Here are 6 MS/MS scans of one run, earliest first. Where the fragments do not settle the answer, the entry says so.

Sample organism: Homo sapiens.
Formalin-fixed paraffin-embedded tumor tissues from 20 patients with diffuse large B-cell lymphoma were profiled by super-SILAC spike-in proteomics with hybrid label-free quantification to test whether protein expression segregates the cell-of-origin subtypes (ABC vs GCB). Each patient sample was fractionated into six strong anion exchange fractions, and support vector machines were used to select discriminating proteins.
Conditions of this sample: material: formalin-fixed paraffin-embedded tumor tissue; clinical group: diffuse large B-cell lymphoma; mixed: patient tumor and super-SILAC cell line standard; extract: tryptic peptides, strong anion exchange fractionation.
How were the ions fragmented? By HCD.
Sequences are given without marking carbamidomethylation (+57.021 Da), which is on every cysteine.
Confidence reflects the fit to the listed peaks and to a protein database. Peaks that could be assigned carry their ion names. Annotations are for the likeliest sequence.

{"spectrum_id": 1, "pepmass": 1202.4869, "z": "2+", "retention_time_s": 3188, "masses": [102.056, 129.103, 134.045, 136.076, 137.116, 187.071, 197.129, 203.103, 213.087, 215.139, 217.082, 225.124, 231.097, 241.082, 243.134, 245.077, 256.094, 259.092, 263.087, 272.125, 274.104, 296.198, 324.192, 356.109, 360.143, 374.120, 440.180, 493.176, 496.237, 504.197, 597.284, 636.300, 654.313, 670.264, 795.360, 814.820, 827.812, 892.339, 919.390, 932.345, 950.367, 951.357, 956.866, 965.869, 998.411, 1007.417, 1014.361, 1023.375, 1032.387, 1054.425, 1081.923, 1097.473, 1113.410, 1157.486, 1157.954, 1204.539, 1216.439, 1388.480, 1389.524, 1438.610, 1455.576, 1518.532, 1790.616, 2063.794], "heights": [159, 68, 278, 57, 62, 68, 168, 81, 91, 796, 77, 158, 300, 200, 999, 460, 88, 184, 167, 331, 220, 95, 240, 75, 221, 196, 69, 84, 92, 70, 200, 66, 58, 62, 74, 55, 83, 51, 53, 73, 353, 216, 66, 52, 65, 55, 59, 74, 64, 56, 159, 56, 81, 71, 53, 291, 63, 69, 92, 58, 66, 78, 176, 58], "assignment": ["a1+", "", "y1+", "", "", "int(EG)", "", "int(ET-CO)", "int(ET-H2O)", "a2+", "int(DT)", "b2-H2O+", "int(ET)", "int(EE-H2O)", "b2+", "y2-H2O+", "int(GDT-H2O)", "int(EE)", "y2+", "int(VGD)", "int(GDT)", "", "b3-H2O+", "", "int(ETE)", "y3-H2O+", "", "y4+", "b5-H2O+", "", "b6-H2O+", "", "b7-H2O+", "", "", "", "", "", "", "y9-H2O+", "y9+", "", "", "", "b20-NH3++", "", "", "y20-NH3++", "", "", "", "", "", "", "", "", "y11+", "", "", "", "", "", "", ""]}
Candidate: ELVGDTGSQEGDHEPSGSETEED (confidence 90%)
Precursor mass error: +5.1 ppm; Protein: Small integral membrane protein 13 (SMIM13, P0DJ93); Species: Homo sapiens; Measured neutral mass: 2402.959 Da

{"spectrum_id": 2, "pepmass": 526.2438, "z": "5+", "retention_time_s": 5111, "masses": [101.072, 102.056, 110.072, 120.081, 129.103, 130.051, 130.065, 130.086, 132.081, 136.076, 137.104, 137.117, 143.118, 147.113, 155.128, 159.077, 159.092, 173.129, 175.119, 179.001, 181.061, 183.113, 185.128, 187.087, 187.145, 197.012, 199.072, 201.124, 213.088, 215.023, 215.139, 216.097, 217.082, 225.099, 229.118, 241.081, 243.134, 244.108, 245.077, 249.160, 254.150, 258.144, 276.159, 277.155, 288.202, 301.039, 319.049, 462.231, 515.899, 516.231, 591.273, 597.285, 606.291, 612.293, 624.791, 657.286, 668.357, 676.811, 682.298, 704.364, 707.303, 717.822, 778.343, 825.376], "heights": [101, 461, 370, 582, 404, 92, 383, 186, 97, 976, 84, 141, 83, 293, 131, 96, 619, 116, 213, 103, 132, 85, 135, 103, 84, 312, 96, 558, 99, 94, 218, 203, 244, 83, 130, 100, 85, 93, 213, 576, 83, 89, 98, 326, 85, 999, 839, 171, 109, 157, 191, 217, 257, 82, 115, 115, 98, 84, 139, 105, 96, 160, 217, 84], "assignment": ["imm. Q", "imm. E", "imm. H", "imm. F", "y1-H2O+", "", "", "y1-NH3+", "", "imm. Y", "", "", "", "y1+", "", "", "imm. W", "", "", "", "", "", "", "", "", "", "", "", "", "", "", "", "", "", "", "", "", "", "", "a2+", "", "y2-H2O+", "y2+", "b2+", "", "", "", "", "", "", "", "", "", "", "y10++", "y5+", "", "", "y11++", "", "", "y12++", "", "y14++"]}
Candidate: IYLTGWDESQAN[+0.9840]HFAVHHDEEK (confidence 90%)
Precursor mass error: +3.9 ppm; Protein: NADPH oxidase 2 (CYBB, P04839); Species: Homo sapiens; Measured neutral mass: 2626.183 Da

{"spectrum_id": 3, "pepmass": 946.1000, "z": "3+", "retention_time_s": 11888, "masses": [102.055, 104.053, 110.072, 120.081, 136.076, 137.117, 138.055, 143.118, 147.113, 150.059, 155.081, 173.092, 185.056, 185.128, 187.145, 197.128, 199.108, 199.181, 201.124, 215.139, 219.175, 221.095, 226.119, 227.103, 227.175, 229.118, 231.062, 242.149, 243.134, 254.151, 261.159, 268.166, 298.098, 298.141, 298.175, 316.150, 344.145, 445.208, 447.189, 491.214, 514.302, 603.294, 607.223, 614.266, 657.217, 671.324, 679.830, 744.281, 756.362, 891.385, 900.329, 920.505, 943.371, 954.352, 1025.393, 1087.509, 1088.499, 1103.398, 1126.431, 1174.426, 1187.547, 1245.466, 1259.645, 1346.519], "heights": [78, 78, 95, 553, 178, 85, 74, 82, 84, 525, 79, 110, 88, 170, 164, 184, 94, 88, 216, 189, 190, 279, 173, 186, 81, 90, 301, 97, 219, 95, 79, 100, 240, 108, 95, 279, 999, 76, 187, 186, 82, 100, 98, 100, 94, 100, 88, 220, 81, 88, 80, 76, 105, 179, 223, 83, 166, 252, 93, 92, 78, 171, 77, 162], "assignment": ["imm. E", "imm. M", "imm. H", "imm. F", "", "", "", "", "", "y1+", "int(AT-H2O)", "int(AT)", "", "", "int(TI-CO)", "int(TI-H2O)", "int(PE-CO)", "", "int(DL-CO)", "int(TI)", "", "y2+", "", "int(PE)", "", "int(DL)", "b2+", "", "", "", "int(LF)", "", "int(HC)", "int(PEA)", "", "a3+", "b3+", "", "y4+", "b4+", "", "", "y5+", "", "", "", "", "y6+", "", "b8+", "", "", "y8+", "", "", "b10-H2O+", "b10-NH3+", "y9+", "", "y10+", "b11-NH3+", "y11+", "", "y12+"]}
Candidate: DDLFNTNATIVATLTAACAQHCPEAM as its M+1 isotope (confidence 90%)
Protein: Malate dehydrogenase, mitochondrial (MDH2, P40926); Species: Homo sapiens; Measured neutral mass: 2835.278 Da (M+1 peak)

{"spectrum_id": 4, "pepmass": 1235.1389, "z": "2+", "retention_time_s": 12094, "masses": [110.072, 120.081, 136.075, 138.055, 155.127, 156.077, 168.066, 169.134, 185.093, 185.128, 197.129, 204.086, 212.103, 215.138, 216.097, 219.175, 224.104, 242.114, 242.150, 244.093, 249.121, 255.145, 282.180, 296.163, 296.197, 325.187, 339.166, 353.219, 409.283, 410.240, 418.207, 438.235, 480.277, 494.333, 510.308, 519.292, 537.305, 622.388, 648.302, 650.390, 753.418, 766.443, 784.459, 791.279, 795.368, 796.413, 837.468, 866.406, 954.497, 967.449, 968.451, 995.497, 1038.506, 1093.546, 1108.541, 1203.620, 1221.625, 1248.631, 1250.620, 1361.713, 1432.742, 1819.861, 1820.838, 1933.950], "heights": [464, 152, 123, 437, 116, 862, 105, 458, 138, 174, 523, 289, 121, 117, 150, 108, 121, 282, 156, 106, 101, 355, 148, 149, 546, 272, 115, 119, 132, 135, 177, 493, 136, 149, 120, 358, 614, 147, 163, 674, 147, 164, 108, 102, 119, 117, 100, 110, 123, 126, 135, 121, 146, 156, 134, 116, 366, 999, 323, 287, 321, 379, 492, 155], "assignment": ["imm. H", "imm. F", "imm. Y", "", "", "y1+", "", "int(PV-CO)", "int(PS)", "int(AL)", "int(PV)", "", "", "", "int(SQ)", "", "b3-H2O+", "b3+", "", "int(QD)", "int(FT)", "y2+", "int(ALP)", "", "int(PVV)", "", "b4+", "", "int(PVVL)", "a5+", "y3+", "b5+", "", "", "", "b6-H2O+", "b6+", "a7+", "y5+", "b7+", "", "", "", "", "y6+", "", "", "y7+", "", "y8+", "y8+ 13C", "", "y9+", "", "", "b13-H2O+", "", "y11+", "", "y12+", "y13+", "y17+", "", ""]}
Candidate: GPSPVVLGSQDALPIATAFTEYVH (confidence 99%)
Precursor mass error: +1.8 ppm; Protein: F-BAR domain only protein 1 (FCHO1, O14526); Species: Homo sapiens; Measured neutral mass: 2468.263 Da

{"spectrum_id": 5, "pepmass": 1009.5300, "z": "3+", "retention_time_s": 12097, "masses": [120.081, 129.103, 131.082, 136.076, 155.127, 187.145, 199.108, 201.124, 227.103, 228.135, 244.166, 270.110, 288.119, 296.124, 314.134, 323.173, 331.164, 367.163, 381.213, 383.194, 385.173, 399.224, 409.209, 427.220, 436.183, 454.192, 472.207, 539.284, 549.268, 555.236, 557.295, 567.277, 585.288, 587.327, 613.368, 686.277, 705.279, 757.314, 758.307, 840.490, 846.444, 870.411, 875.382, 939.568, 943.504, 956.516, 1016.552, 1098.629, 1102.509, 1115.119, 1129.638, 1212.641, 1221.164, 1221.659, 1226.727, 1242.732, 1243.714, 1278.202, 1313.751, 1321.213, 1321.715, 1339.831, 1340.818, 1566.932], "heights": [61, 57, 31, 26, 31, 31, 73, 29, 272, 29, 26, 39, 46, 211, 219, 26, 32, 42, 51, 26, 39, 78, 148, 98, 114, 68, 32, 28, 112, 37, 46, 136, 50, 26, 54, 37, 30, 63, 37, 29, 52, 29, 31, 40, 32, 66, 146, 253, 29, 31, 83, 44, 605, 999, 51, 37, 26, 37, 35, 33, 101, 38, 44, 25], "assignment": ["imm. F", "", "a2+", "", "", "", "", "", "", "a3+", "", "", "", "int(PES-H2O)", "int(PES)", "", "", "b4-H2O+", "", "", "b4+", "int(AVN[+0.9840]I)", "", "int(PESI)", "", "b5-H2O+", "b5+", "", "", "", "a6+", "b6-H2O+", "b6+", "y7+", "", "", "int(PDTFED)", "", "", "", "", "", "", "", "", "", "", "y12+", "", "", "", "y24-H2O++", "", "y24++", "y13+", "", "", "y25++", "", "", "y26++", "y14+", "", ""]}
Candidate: SAPESIPDTFEDAVN[+0.9840]ILKPSTIIGVAGAGR (confidence 30%); SAPESIPDTFEDAVNILKPSTIIGVAGAGR as its M+1 isotope (confidence 25%); other (confidence 45%)
The 1 Da shift has two readings: isotope or deamidation.
Measured neutral mass: 3025.568 Da

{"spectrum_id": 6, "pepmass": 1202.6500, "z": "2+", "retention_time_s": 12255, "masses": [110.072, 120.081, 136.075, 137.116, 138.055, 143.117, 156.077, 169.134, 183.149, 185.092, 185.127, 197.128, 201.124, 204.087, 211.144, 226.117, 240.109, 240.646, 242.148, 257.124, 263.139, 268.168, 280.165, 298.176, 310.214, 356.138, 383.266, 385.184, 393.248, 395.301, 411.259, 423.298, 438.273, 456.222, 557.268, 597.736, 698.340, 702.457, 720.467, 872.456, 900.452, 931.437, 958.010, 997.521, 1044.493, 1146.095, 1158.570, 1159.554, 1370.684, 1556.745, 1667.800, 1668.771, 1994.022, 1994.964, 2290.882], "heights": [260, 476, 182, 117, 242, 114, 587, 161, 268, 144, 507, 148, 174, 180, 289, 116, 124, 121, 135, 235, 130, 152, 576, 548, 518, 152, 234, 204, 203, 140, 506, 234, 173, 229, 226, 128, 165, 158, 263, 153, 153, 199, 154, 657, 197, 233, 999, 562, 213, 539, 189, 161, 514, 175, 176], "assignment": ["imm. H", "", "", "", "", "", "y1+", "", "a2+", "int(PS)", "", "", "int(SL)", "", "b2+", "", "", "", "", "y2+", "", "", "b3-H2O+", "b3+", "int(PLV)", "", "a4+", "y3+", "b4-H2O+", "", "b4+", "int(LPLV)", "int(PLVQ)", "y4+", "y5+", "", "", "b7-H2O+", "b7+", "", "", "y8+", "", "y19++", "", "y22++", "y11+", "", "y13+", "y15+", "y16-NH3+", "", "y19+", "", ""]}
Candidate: LPSLPLVQGELVGGLTCLTAQTH (confidence 99%)
Precursor mass error: +0.9 ppm; Protein: Large ribosomal subunit protein uL10m (MRPL10, Q7Z7H8); Species: Homo sapiens; Measured neutral mass: 2403.285 Da